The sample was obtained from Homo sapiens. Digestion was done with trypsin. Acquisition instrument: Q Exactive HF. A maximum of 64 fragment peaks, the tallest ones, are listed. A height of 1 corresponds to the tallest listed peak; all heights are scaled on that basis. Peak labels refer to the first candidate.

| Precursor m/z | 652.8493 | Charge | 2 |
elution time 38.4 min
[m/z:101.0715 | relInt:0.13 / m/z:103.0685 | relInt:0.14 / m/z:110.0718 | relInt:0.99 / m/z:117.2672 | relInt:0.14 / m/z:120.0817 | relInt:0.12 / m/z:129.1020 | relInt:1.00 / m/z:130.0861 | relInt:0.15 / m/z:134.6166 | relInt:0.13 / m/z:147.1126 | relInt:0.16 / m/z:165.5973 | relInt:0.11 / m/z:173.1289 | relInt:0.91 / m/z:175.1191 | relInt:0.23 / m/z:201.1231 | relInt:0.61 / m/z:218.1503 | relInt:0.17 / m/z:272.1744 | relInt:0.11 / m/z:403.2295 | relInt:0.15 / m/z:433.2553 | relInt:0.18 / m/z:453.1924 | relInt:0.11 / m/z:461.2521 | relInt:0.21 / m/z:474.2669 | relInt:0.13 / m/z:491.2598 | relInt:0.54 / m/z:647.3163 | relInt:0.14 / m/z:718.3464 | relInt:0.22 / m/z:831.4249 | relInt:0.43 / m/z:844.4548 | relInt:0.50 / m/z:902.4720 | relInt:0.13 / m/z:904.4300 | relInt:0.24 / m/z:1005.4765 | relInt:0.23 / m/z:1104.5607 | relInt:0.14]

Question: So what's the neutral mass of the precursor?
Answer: Neutral mass: 1303.684 Da; formula: (m/z − 1.00728) × 2.

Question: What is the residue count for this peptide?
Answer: 13 amino acid residues.

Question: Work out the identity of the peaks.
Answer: y_1 +K (147.11), y_2 +A (218.15), y_4 +GQ (403.23), y_5 +A (474.27), y_9 (844.45), y_10^2 +H (491.26), b_4 (461.25), b_6 +GE (647.32), b_7 +A (718.35), b_8 +L (831.42), b_9 +A (902.47), y_1-H2O (129.10), y_1-NH3 (130.09), y_2-NH3 (201.12), a_4 (433.26), imm(Q) (101.07), imm(H) (110.07)

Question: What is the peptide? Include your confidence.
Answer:
  [-17.0265]-QVLHGEALAGQAK	very high

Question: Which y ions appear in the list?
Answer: y1, y2, y4, y5, y9 and y10.